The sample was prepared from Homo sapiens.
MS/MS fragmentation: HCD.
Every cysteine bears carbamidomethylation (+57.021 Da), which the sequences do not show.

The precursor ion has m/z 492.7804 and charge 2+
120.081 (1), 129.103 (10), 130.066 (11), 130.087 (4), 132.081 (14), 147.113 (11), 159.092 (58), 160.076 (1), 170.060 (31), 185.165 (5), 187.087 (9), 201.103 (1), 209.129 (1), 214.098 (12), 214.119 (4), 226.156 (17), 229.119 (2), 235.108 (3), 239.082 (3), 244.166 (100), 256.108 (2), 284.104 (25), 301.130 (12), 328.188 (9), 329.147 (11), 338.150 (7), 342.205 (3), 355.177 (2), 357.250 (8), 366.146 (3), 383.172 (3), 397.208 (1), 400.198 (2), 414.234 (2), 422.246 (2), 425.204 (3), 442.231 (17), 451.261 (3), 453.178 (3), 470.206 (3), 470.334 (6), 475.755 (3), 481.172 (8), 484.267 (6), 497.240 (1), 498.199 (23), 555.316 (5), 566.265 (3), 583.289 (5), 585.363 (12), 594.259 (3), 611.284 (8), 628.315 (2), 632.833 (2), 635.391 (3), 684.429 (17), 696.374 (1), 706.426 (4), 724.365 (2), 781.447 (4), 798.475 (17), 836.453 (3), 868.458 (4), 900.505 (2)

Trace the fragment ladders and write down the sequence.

The uncharged mass of the precursor at m/z 492.7804 (2+) is 983.546 Da.

y ions, from the C-terminus, starting at water plus a proton (19.018):
y1 147.113: +128.095 = K
y2 244.166: +97.053 = P
y3 357.250: +113.084 = L/I
y4 470.334: +113.084 = L/I
y5 585.363: +115.029 = D
y6 684.429: +99.066 = V
y7 798.475: +114.046 = N
Difference between MH+ and the last y ion: 186.08 = W

b-ion ladder, read starting at the N-terminus, from a single proton (1.007):
b2 301.130: +300.123 = a gap that could be H + Y, or N + W
b3 400.198: +99.068 = V
b5 628.315: +228.117 = a gap that could be D + L/I, or E + V
The whole peptide (MH+ - H2O) lies 338.23 above the last b ion, matching a stretch of undetermined residues

Match = WNVDLIPK, mass (calc.) = 983.544 Da. The mass differences alone cannot distinguish L from I.

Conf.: 99%
Annotation:
ion	m/z
y2+	244.166
imm. W	159.092
b2-NH3+	284.104
b4-NH3+	498.199
y2-H2O+	226.156
y7+	798.475
y6+	684.429
NVDL internal	442.231
b2+	301.130
y5+	585.363
y1+	147.113
NVD internal	329.147
y1-H2O+	129.103
y3+	357.250
b5-NH3+	611.284
y4+	470.334
parent-NH3++	484.267
y7-NH3+	781.447
NV internal	214.119
y1-NH3+	130.087
DLI internal	342.205
b3-NH3+	383.172
DL internal	229.119
b6-NH3+	724.365
b5+	628.315
b3+	400.198
Probable co-eluting peptide: VIDFTGHALALYR, 3+, precursor 492.61. Ions: b3+ 328.188, y5+ 635.391, y6+ 706.426, y8+ 900.505